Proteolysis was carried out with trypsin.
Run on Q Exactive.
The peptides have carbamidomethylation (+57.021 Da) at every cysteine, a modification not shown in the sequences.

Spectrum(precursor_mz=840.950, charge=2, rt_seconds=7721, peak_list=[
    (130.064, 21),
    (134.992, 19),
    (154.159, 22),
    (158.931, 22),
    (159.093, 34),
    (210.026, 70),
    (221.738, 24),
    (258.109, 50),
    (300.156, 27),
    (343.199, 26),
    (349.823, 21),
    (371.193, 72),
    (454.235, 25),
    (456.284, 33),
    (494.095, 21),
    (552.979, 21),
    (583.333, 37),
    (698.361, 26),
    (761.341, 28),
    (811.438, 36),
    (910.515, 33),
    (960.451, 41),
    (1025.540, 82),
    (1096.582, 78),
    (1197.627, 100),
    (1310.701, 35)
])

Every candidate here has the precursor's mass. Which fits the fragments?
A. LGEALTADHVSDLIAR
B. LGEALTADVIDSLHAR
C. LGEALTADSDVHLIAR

Choice B, LGEALTADVIDSLHAR. How many b and y ions does each candidate match? 7 for A, 10 for B and 7 for C.

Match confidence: 99%
Annotated peaks:
- int(GEA), 258.109
- b3, 300.156
- a4, 343.199
- b4, 371.193
- y5, 583.333
- y6, 698.361
- y7, 811.438
- y8, 910.515
- y9, 1025.540
- y10, 1096.582
- y11, 1197.627
- y12, 1310.701